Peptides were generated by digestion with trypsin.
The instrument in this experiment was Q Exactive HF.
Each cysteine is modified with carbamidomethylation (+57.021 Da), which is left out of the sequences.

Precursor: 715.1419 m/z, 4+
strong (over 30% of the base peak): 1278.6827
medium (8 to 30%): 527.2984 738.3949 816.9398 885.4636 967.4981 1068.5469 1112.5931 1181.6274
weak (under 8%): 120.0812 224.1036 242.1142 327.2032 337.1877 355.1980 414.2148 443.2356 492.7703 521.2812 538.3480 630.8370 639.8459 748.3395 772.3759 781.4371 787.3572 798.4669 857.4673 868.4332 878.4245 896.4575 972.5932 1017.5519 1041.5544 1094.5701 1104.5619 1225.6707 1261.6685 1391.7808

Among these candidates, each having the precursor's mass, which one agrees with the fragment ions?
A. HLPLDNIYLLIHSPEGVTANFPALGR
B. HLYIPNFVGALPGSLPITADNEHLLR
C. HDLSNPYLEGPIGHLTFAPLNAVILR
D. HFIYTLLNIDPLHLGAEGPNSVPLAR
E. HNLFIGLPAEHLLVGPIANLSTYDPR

B

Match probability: 99%
Peak identities: y4 (538.3480), y6 (781.4371), y7 (896.4575), y8 (967.4981), y9 (1068.5469), y10 (1181.6274), y11 (1278.6827), y11^2 (639.8459), y15^2 (816.9398), b3 (414.2148), b4 (527.2984), b6 (738.3949), b7 (885.4636), b7^2 (443.2356), b8^2 (492.7703), b9 (1041.5544), b9^2 (521.2812), b10 (1112.5931), b11 (1225.6707), y11-NH3 (1261.6685), y11-H2O^2 (630.8370), b7-NH3 (868.4332), a7 (857.4673), int. PGS-H2O (224.1036), int. PGS (242.1142), int. LPGS (355.1980), imm(F) (120.0812)